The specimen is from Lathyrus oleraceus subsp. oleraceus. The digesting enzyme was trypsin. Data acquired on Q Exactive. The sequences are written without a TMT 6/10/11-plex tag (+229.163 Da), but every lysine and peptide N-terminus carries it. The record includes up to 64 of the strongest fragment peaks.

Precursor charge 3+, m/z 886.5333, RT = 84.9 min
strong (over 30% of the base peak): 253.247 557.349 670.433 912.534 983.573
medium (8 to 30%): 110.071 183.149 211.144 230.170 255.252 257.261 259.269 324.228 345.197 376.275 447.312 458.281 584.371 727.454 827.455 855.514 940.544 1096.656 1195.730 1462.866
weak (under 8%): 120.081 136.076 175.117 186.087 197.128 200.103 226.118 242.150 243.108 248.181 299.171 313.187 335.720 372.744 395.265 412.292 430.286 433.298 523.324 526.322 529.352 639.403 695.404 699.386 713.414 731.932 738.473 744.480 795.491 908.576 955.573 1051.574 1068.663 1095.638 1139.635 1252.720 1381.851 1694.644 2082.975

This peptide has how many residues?
It has 21 residues.

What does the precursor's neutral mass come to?
(m/z − 1.00728) × 3 = 2656.578 Da.

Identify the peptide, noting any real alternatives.
DLVLGQGALVPLLAQLNEHAK, firm, 99%

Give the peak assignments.
110.071 → immonium H
183.149 → int PL-CO
186.087 → int GQ
197.128 → int VP
200.103 → int AQ
211.144 → int PL
230.170 → whole tag
242.150 → int QL
243.108 → int GQG
299.171 → int LGQ
313.187 → int LAQ
324.228 → int PLL
345.197 → b1
376.275 → y1
395.265 → int PLLA
430.286 → a2
447.312 → y2
458.281 → b2
523.324 → int PLLAQ
529.352 → a3
557.349 → b3
584.371 → y3
670.433 → b4
695.404 → y4-H2O
713.414 → y4
727.454 → b5
731.932 → y11^2+
827.455 → y5
855.514 → b6
912.534 → b7
940.544 → y6
955.573 → a8
983.573 → b8
1051.574 → y7-NH3
1068.663 → a9
1096.656 → b9
1139.635 → y8
1195.730 → b10
1252.720 → y9
1462.866 → y11